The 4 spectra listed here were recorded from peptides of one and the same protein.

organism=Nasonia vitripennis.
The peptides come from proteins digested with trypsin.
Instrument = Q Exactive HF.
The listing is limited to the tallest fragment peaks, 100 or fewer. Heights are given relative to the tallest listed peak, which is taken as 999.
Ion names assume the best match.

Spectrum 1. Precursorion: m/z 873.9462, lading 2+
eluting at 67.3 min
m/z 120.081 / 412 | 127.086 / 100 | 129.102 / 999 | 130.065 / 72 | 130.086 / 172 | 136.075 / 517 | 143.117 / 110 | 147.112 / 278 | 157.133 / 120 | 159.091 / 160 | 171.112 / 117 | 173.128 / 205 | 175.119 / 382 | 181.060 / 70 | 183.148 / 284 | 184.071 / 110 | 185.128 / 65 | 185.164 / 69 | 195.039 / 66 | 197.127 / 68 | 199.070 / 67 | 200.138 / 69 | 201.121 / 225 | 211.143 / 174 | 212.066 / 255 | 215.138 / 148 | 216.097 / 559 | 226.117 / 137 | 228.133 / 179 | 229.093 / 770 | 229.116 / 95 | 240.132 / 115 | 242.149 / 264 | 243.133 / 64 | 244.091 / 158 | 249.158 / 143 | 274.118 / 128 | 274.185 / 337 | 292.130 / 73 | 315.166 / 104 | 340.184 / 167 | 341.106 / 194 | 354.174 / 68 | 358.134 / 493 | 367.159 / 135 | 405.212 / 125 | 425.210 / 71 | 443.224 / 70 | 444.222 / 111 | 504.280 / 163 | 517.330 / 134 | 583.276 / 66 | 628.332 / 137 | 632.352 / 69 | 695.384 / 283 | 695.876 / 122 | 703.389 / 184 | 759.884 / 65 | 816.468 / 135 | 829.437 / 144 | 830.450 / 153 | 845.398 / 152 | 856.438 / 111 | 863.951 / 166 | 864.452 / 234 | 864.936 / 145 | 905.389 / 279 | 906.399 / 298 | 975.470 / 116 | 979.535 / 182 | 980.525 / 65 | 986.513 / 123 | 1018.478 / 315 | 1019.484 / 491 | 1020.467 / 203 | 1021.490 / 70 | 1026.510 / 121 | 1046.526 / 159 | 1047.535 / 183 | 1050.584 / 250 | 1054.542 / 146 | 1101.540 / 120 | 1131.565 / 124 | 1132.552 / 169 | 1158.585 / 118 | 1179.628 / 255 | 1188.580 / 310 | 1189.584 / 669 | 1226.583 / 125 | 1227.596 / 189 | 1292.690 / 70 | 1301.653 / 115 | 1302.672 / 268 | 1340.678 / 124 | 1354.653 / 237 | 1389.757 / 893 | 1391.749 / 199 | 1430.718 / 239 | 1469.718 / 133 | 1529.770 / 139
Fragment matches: y1 +K at 147.112; y4 +LKE at 517.330; y5 +D at 632.352; y6 +A at 703.389; y7 +I at 816.468; y8 +Y at 979.535; y9 +A at 1050.584; y10 +E at 1179.628; y11 +I at 1292.690; y12 +P at 1389.757; y12++ at 695.384; b2 +NN at 229.093; b3 +E at 358.134; y1-H2O at 129.102; y1-NH3 at 130.086; b2-NH3 at 212.066; b3-NH3 at 341.106; prec-H2O++ at 864.936; internal EPI at 340.184; imm(Y) at 136.075
Candidate sequences:
1) NNEPIEAYIADLKEK, 0.99
Looks chimeric with: SQVGALGILSNGEEDVR, charge 2, m/z 872.44; its peaks: y1 at 175.119; b2 at 216.097; y2 at 274.185; b3 at 315.166; b5 at 443.224; y8 at 905.389; y9 at 1018.478; y10 at 1131.565; y11 at 1188.580

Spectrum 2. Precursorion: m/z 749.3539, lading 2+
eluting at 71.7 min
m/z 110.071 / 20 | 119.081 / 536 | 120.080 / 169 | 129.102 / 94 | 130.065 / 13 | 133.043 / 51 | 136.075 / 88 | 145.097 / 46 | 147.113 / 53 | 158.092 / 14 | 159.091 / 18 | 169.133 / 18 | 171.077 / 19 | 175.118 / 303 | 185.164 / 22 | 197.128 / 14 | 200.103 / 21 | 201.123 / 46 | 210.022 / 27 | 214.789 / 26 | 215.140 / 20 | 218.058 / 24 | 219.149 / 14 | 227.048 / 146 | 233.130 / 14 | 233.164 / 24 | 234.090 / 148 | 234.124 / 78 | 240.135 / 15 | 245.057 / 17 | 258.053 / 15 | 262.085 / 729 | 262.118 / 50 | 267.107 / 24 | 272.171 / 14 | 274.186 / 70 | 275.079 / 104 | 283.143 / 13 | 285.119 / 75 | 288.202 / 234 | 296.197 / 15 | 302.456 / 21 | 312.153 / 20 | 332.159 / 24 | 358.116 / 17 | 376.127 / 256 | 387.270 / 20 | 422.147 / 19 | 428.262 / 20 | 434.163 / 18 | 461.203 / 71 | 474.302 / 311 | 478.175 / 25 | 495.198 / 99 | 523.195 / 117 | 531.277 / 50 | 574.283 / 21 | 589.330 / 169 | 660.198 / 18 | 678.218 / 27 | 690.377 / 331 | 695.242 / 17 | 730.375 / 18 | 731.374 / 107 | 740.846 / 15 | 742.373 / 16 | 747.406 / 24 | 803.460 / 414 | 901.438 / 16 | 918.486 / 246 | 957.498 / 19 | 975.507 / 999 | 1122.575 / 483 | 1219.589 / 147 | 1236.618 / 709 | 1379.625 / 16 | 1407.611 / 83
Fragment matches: y1 +R at 175.118; y2 +V at 274.186; y3 +L at 387.270; y4 +S at 474.302; y5 +D at 589.330; y6 +T at 690.377; y7 +L at 803.460; y8 +D at 918.486; y9 +G at 975.507; y10 +F at 1122.575; y11 +N at 1236.618; b2 +TC[Carbamidomethyl] at 262.085; b3 +N at 376.127; b4 +F at 523.195; b6 +GD at 695.242; y1-NH3 at 158.092; y9-H2O at 957.498; y11-NH3 at 1219.589; y12-NH3 at 1379.625; b3-H2O at 358.116; b6-NH3 at 678.218; a2 at 234.090; a4 at 495.198; internal LT-H2O at 197.128; internal SL at 201.123; internal LT at 215.140; internal NF-CO at 234.124; internal NF at 262.118; internal C[Carbamidomethyl]N at 275.079; internal C[Carbamidomethyl]NF at 422.147; internal NFGD at 434.163; imm(F) at 120.080; imm(C(cam)) at 133.043
Candidate sequences:
1) TC[Carbamidomethyl]NFGDLTDSLVR, 0.99

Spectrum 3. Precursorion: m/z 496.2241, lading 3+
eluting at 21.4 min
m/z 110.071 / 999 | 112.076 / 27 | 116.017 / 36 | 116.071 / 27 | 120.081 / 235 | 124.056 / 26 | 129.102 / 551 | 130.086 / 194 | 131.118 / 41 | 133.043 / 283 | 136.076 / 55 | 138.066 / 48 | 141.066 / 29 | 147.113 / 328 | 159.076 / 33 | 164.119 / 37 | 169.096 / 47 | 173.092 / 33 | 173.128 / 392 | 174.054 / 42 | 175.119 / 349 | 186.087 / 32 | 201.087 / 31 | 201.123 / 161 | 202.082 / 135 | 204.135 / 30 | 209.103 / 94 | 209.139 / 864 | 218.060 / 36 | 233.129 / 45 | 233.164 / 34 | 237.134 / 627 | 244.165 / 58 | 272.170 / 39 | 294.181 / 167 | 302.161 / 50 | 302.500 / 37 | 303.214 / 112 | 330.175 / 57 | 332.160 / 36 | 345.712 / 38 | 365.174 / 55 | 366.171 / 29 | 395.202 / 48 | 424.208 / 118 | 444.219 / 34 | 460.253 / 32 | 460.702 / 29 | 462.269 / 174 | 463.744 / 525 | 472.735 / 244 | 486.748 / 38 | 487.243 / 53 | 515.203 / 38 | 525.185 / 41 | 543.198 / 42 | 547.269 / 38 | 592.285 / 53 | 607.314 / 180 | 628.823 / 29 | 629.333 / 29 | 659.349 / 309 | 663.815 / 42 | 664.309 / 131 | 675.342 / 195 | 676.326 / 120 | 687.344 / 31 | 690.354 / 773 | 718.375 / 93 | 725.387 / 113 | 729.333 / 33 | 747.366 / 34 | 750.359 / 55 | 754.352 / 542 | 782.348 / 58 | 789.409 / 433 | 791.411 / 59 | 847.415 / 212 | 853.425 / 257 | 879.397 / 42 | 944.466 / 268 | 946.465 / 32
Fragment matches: y1 +K at 147.113; y2 +F at 294.181; y4 +PA at 462.269; y7 +GAC[Carbamidomethyl] at 750.359; y8 +P at 847.415; y8++ at 424.208; y9 +P at 944.466; y9++ at 472.735; y13++ at 663.815; b2 +C[Carbamidomethyl]G at 218.060; b5 +TSH at 543.198; y1-H2O at 129.102; y1-NH3 at 130.086; b5-H2O at 525.185; a1 at 133.043; a5 at 515.203; imm(H) at 110.071; imm(F) at 120.081
Candidate sequences:
1) C[Carbamidomethyl]GTSHPPGAC[Carbamidomethyl]PAFK, 0.99

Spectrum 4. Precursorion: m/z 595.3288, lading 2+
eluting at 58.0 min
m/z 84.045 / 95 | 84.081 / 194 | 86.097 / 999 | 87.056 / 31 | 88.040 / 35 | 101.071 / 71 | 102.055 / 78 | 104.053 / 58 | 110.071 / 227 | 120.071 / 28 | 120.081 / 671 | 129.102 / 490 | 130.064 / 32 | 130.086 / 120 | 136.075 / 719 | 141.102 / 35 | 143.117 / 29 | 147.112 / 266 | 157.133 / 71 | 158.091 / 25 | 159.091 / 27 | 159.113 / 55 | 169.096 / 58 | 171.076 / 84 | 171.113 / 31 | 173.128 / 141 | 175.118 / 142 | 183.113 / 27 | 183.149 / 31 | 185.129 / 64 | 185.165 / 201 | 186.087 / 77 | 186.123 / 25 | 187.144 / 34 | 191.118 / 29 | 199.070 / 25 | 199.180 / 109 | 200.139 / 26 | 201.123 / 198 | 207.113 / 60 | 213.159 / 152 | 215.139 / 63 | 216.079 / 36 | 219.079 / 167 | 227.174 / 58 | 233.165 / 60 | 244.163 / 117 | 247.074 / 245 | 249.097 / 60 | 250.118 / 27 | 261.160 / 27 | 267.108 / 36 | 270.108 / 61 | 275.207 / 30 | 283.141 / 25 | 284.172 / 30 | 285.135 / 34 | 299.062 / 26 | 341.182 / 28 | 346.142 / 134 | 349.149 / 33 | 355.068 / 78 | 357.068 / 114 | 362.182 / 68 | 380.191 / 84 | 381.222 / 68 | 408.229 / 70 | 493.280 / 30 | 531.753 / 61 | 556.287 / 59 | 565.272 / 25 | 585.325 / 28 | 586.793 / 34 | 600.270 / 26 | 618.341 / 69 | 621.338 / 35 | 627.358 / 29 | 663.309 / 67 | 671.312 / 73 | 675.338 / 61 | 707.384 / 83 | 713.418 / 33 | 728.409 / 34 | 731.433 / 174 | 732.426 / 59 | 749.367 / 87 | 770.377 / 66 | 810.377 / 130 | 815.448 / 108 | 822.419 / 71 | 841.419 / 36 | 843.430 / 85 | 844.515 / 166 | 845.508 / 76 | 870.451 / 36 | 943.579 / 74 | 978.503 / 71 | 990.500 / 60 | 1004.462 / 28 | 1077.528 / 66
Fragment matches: y1 +K at 147.112; y5 at 618.341; y6 +L at 731.433; y7 +I at 844.515; y8 +V at 943.579; b2 +DM at 247.074; b3 +V at 346.142; y1-H2O at 129.102; y1-NH3 at 130.086; y6-H2O at 713.418; a1 at 88.040; a2 at 219.079; imm(K-NH3) at 84.081; imm(L/I) at 86.097; imm(M) at 104.053
Candidate sequences:
1) DMVILDIKDK, 0.99
Looks chimeric with: LSFDTFVHPK, charge 2, m/z 595.81; its peaks: b2 at 201.123; y2 at 244.163; y3 at 381.222; y5 at 627.358; y6 at 728.409; y7 at 843.430; y8 at 990.500; y9 at 1077.528

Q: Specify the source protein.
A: CCHC-type domain-containing protein (100116612, A0A7M7G1J8).

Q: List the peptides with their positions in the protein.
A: NNEPIEAYIADLKEK (105-119), TCNFGDLTDSLVR (122-134), DMVILDIKDK (135-144), CGTSHPPGACPAFK (212-225).

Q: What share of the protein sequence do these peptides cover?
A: They cover 52 of 281 residues (19%).